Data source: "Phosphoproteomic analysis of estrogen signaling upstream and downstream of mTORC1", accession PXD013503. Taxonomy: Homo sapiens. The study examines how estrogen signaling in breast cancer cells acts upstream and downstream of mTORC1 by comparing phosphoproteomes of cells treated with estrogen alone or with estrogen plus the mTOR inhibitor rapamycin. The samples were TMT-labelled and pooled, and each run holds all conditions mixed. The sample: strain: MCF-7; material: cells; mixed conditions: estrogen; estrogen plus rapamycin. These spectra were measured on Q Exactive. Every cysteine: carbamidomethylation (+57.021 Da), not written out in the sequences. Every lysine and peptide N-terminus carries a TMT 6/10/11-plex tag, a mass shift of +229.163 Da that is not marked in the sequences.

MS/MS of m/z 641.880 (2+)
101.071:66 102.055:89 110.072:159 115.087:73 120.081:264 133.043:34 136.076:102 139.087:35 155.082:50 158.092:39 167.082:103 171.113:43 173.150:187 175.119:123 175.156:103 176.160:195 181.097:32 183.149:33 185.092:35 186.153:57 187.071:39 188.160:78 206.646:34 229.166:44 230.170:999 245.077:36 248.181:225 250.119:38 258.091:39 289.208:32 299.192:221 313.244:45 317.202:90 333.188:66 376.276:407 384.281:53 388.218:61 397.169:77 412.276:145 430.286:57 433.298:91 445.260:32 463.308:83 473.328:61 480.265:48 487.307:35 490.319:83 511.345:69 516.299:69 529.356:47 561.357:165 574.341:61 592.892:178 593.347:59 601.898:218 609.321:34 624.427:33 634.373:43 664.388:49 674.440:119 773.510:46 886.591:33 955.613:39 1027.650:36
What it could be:
1. S(ph)LVLANK | 60%
2. S(ph)LVLGQK | 40%
Different peptides fit this precursor.
Annotation for the first candidate:
ion	m/z
whole tag	230.170
y1	376.276
b1	397.169
b2-H3PO4	412.276
y2	490.319
b3-H3PO4	511.345
y3	561.357
precursor-H3PO4++	592.892
b3	609.321
b4-H3PO4	624.427
y4	674.440
y5	773.510
y6	886.591